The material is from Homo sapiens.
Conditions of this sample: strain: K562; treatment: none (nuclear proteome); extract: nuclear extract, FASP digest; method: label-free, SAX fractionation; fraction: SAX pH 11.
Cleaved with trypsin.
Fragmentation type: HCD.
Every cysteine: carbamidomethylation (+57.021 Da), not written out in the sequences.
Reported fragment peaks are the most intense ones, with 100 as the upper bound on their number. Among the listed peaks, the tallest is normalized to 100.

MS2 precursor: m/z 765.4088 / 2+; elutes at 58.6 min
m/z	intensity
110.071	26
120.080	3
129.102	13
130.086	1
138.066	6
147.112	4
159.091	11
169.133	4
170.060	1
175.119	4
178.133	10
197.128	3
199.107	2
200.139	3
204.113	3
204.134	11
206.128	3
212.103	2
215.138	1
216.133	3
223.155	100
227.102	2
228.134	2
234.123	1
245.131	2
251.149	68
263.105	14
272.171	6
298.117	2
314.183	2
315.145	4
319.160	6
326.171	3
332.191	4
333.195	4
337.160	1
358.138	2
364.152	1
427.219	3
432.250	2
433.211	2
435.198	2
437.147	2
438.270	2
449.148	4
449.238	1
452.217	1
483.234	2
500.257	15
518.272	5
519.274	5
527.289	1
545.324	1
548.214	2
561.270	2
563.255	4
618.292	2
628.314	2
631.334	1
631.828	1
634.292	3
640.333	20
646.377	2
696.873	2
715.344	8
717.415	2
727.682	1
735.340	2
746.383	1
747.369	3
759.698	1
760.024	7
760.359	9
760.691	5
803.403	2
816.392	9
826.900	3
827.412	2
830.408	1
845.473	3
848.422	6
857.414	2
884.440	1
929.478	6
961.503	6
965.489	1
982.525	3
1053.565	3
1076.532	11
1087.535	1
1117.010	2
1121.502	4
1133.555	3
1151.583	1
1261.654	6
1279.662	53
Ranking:
1. HIPEAHQATLLDGK (firm)
Mods: none; Monoisotopic mass: 1528.7998 Da; Mass error: +2.1 ppm; Explained intensity: 58%; Cleavages seen: 12 of 13; Protein's organism: Homo sapiens; Neutral mass: 1528.803 Da
Peak annotations: 110.071 is imm H, 129.102 is y1-H2O, 130.086 is y1-NH3, 147.112 is y1, 197.128 is int TL-H2O, 199.107 is int PE-CO, 204.134 is y2, 215.138 is int TL, 223.155 is a2, 227.102 is int PE, 251.149 is b2, 319.160 is y3, 337.160 is int AHQ, 432.250 is y4, 435.198 is int PEAH, 527.289 is y10++, 545.324 is y5, 563.255 is int PEAHQ, 631.334 is y12-H2O++, 631.828 is y12-NH3++, 634.292 is int PEAHQA, 640.333 is y12++, 646.377 is y6, 696.873 is y13++, 717.415 is y7, 845.473 is y8, 884.440 is b8, 965.489 is y9-NH3, 982.525 is y9, 1053.565 is y10, 1261.654 is y12-H2O, 1279.662 is y12